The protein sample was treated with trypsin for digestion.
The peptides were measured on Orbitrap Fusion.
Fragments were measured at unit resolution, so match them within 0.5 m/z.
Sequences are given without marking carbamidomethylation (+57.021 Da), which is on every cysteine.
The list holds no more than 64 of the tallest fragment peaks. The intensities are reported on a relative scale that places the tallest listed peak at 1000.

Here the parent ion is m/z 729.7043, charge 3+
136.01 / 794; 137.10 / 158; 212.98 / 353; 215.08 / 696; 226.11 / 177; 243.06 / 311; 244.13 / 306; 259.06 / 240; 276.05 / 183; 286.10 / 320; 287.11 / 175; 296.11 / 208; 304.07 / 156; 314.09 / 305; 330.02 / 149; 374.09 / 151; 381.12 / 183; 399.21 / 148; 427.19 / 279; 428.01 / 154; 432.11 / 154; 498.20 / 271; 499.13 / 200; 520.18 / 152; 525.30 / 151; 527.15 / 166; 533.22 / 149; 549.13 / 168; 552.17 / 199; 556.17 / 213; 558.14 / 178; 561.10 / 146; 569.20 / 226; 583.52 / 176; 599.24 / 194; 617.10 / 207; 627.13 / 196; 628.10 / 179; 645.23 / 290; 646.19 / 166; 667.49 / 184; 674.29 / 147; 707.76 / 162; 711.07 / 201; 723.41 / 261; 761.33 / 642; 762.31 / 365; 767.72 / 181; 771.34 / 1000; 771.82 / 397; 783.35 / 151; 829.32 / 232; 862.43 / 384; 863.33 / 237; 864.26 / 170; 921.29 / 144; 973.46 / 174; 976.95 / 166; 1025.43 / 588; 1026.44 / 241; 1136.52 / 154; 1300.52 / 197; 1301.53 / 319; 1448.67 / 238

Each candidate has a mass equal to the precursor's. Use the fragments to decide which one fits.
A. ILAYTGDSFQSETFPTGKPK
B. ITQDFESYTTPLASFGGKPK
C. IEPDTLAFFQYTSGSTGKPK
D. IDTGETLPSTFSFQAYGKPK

Best fit: C
Tally of matched b and y ions: 5 for A, 3 for B, 13 for C and 5 for D.

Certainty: 0.99
Fragment ions:
244.13	y2
674.29	y7
761.33	y8
381.12	y8++
862.43	y9
1025.43	y10
1300.52	y12
973.46	y18++
243.06	b2
556.17	b5
829.32	b15++
226.11	y2-H2O
599.24	y6-H2O
1136.52	y11-NH3
215.08	a2
427.19	a4
136.01	Imm-Y
762.31	y8 M+1
863.33	y9 M+1
1026.44	y10 M+1